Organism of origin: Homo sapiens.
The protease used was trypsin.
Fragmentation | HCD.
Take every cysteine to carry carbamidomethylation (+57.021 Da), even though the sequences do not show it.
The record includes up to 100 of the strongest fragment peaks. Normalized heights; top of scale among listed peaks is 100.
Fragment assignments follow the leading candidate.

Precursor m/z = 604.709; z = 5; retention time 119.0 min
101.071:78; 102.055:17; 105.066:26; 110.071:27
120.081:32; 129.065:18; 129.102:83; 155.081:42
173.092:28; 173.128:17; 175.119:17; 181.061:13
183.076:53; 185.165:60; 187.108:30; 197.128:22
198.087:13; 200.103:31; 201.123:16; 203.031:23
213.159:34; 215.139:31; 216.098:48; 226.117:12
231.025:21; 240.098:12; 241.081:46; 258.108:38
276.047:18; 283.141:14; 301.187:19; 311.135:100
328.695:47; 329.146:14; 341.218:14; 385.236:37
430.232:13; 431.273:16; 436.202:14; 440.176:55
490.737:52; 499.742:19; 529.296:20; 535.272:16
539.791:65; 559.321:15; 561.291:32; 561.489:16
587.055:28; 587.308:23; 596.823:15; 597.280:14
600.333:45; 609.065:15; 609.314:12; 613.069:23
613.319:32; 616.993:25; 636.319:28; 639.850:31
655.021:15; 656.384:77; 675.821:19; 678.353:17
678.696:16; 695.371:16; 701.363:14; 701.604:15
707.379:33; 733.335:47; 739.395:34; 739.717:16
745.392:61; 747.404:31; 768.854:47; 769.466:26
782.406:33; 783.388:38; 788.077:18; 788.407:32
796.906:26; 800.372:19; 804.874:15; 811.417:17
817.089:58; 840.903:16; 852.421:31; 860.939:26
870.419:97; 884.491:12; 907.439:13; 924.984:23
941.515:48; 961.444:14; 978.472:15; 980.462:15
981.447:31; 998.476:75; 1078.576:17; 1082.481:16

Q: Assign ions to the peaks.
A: 175.119 y1, 431.273 y3, 656.384 y5, 328.695 y5^2+, 769.466 y6, 385.236 y6^2+, 884.491 y7, 941.515 y8, 1078.576 y9, 539.791 y9^2+, 639.850 y11^2+, 739.395 y13^2+, 796.906 y14^2+, 860.939 y15^2+, 924.984 y16^2+, 616.993 y16^3+, 707.379 y19^3+, 745.392 y20^3+, 788.077 y21^3+, 817.089 y22^3+, 329.146 b3, 695.371 y12-NH3^2+, 852.421 y15-NH3^2+, 183.076 b2-H2O, 311.135 b3-H2O, 440.176 b4-H2O, 102.055 a1, 173.092 a2, 101.071 immonium Q, 110.071 immonium H, 788.407 y21^3+ M+1

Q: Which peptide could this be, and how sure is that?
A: EAQELSQNSAIKQDAQSLHGDIPQKQR - near certain

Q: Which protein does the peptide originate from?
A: Nucleolar RNA helicase 2 (DDX21, Q9NR30), residues 450 to 476.